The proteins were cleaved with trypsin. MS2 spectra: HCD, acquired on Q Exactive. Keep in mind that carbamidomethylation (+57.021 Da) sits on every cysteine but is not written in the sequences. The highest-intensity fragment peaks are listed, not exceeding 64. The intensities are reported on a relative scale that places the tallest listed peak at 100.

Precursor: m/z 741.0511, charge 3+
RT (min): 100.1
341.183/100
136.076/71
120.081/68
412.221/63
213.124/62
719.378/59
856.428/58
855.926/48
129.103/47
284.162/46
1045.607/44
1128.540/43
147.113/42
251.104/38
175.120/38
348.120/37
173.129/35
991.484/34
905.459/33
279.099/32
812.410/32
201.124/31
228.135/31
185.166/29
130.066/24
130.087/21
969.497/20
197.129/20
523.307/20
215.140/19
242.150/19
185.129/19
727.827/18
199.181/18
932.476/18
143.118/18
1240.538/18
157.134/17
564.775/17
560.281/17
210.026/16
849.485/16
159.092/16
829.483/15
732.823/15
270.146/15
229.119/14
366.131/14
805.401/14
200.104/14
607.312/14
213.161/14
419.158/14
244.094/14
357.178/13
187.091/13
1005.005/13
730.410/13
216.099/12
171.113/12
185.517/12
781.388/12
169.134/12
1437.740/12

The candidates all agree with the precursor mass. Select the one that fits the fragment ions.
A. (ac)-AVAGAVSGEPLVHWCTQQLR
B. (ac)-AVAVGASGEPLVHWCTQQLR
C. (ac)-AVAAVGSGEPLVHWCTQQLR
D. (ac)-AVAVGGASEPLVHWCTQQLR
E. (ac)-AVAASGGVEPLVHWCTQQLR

(ac)-AVAGAVSGEPLVHWCTQQLR, labeled A. The b and y ions that match come to 16 for A, 13 for B, 13 for C, 11 for D and 11 for E.

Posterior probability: 90%
What each peak is:
ion	m/z
b4	341.183
b5	412.221
b2	213.124
y11^2+	719.378
y14^2+ 13C	856.428
y14^2+	855.926
b3	284.162
y8	1128.540
y1	175.120
y7	991.484
y15^2+	905.459
y13^2+	812.410
VAG internal	228.135
y17^2+	969.497
a2	185.129
y8^2+	564.775
immonium W	159.092
y6	805.401
AGA internal	200.104
y18^2+	1005.005
y11	1437.740